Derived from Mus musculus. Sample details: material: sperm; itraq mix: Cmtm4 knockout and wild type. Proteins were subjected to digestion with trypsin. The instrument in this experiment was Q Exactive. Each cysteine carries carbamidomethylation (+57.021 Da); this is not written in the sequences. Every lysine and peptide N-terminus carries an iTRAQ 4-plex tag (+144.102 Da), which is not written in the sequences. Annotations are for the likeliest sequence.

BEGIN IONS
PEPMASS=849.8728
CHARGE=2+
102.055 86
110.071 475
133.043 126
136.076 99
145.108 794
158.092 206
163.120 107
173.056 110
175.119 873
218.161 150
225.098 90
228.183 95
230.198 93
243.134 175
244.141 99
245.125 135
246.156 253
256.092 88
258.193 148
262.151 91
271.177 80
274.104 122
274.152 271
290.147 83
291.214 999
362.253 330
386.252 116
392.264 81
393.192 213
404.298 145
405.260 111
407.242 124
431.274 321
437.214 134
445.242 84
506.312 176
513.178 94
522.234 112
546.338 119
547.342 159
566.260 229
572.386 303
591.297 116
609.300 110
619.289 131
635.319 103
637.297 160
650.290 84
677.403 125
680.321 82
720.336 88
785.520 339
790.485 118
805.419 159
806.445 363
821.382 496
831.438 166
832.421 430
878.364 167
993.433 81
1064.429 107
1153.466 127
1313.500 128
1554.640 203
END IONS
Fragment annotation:
175.119 y1
145.108 whole tag
821.382 y7
393.192 y3
158.092 y1-NH3
878.364 b6
258.193 b1
245.125 y2-NH3
1313.500 y11
1153.466 y10
133.043 immonium C(cam)
386.252 b2
522.234 y4
1064.429 b8
635.319 y5
244.141 y2-H2O
230.198 a1
262.151 y2
102.055 immonium E
993.433 y9
Call: LQCCGDGELEMSR
Estimated confidence: near certain
Precursor mass error: +1.0 ppm; Backbone bonds with an ion: 10 of 12; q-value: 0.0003; Protein: Proteasome activator complex subunit 4 (Psme4, Q5SSW2); Protein positions: 795-807; Residues whose order the peaks leave open: G5-D6, G7-E8